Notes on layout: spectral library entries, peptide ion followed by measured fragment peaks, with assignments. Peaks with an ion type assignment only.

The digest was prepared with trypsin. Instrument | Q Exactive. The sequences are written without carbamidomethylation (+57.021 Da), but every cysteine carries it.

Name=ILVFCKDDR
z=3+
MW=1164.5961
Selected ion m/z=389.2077
1. 112.088  39 (Imm-R-17)
2. 120.081  999 (Imm-F)
3. 133.043  97 (Imm-C(cam))
4. 157.109  11 (y1-18)
5. 175.119  516 (y1)
6. 185.166  400 (int. LV-28)
7. 199.181  314 (a2)
8. 213.161  124 (int. LV)
9. 219.150  217 (int. VF-28)
10. 227.176  52 (b2)
11. 244.131  12 (int. KD)
12. 247.144  32 (int. VF)
13. 267.137  12 (y4(2+))
14. 273.120  42 (y2-17)
15. 280.112  43 (int. FC-28)
16. 289.134  59 (int. CK)
17. 290.146  740 (y2)
18. 308.108  57 (int. FC)
19. 338.147  29 (y5-18(2+))
20. 338.641  36 (y5-17(2+))
21. 359.159  12 (int. KDD)
22. 404.160  27 (int. CKD)
23. 405.174  226 (y3)
24. 516.247  18 (y4-17)
25. 519.188  24 (int. CKDD)
26. 533.271  334 (y4)
27. 551.231  42 (int. FCKD)
28. 676.273  57 (y5-17)
29. 693.299  953 (y5)
30. 823.343  37 (y6-17)
31. 840.369  938 (y6)
END
ID confidence: 99%

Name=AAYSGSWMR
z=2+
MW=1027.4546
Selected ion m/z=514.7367
1. 115.087  172 (a2)
2. 136.076  999 (Imm-Y)
3. 143.082  86 (b2)
4. 175.119  139 (y1)
5. 223.108  52 (int. YS-28)
6. 251.103  22 (int. YS)
7. 289.132  40 (y2-17)
8. 318.126  18 (int. WM)
9. 475.215  21 (y3-17)
10. 492.234  36 (y3)
11. 636.297  184 (y5)
12. 723.326  433 (y6)
13. 886.386  126 (y7)
END
ID confidence: 99%

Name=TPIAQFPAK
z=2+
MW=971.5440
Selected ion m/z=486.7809
1. 101.071  64 (Imm-Q)
2. 120.082  329 (Imm-F)
3. 129.103  999 (y1-18)
4. 130.087  324 (y1-17)
5. 147.113  382 (y1)
6. 171.113  234 (a2)
7. 199.109  118 (b2)
8. 315.205  269 (y3)
9. 436.256  95 (y8(2+))
10. 462.270  393 (y4)
11. 661.367  323 (y6)
12. 774.449  166 (y7)
END
ID confidence: 99%